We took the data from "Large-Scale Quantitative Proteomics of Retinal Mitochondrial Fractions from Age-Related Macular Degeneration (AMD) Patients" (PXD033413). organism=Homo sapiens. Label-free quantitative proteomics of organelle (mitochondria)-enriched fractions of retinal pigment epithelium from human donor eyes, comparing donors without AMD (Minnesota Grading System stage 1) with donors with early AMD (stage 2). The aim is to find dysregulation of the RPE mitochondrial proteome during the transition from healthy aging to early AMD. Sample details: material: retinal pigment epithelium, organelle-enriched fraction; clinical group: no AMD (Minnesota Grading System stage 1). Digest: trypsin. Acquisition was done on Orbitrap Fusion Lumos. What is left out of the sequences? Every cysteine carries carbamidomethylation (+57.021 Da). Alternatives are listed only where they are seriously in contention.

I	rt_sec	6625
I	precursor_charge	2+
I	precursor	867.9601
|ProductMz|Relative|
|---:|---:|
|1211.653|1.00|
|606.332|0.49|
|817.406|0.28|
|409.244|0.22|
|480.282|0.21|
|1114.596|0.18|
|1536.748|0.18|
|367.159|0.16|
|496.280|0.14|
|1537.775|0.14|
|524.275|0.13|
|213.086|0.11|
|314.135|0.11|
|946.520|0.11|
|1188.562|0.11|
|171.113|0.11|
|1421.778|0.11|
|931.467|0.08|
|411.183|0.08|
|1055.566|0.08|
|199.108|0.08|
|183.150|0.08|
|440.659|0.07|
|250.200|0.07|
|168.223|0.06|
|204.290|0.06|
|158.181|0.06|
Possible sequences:
* PDTPIPPASHFSLSLR (prob. 90%)
Calculated mass: 1733.9101 Da
Matched intensity: 64%
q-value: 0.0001
Source protein: Inositol polyphosphate 5-phosphatase K (INPP5K, Q9BT40)
Position in protein: 283-298
Order not shown by the fragments: P1-D2, P7-A8, S9-R16
Annotation: 171.113 (TP-CO internal), 199.108 (TP internal), 213.086 (b2), 314.135 (b3), 409.244 (TPIP internal), 411.183 (b4), 496.280 (a5), 524.275 (b5), 606.332 (y11^2+), 946.520 (y8), 1114.596 (y10), 1211.653 (y11), 1421.778 (y13)